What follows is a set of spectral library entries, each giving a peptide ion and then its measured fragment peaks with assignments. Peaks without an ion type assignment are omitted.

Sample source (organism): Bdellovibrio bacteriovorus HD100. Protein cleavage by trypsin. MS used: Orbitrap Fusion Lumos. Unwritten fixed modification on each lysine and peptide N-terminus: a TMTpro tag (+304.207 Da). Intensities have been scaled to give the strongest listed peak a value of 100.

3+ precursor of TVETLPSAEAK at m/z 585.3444
167.0810: 16% <int PS-H2O> / 185.0911: 14% <int PS> / 201.0866: 7% <int AE> / 238.1178: 20% <int PSA-H2O> / 256.1283: 13% <int PSA>
305.2137: 12% <whole tag> / 317.1967: 5% <y3-H2O 2+> / 385.1704: 13% <int PSAE> / 406.2602: 28% <b1> / 451.3184: 72% <y1>
453.7625: 21% <y6 2+> / 477.3350: 5% <a2> / 487.3187: 5% <b2-H2O> / 505.3294: 24% <b2> / 522.3554: 69% <y2>
633.3846: 11% <y3-H2O> / 634.3712: 63% <b3> / 651.3974: 39% <y3> / 707.4241: 6% <a4> / 717.4073: 54% <b4-H2O>
722.4333: 32% <y4> / 735.4184: 100% <b4> / 791.4540: 5% <y5-H2O> / 809.4655: 33% <y5> / 830.4913: 20% <b5-H2O>
848.5001: 53% <b5> / 888.5042: 6% <y6-H2O> / 906.5168: 28% <y6>
Estimated confidence: 0.99